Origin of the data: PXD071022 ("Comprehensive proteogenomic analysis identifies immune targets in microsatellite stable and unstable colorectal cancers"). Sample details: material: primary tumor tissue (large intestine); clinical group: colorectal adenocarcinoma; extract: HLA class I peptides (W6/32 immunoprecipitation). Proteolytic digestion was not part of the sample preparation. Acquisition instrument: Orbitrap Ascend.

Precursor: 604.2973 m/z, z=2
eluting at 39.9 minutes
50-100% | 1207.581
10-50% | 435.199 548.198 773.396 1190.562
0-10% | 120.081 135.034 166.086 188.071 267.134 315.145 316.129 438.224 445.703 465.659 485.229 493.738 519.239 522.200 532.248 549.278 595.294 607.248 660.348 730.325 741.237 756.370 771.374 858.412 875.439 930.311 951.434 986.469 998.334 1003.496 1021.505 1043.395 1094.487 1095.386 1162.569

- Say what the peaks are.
  315.145 -> y2-H2O, 316.129 -> y2-NH3, 435.199 -> b3, 438.224 -> b7++, 493.738 -> b8-NH3++, 532.248 -> b4, 595.294 -> prec-H2O++, 660.348 -> b5, 756.370 -> y6-NH3, 773.396 -> y6, 858.412 -> b7-NH3, 875.439 -> b7, 986.469 -> b8-NH3, 1003.496 -> b8, 1207.581 -> prec

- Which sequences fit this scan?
  RYDPKTNQW
Match probability: 0.99

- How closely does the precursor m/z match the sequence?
  Calculated m/z: 604.2964; error: +1.6 ppm.